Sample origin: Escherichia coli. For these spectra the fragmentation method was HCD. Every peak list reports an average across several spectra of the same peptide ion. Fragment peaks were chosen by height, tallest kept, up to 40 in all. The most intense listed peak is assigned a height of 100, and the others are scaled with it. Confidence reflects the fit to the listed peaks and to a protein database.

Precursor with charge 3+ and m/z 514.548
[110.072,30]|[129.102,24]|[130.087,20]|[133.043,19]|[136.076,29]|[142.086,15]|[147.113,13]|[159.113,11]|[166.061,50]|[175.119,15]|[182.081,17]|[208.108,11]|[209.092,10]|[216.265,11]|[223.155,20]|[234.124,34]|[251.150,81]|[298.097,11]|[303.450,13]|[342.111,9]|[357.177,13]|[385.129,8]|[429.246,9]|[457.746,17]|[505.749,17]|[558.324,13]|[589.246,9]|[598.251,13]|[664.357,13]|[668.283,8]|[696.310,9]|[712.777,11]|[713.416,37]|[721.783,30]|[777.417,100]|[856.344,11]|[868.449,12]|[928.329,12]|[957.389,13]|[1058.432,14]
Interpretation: VSC(+57.02)HTTC(+57.02)YRPTC(+57.02)
Est. probability: 0.99
Other possibilities: none in contention
PTMs: carbamidomethylation on C3, carbamidomethylation on C7 and carbamidomethylation on C12; Calculated monoisotopic mass: 1540.6221 Da; Share of listed intensity explained: 26%; Bonds covered: 6 of 11; Order not shown by the fragments: S2-C3, Y8-C12
Peak labels: [(696.31, "y5"), (856.34, "y6"), (957.39, "y7"), (1058.43, "y8"), (598.25, "y9(2+)"), (721.78, "y11(2+)"), (589.25, "y9-18(2+)"), (712.78, "y11-18(2+)"), (668.28, "b6-18"), (159.11, "a2"), (385.13, "int(SC(+57.02)H)"), (110.07, "immonium H"), (133.04, "immonium C(cam)"), (136.08, "immonium Y")]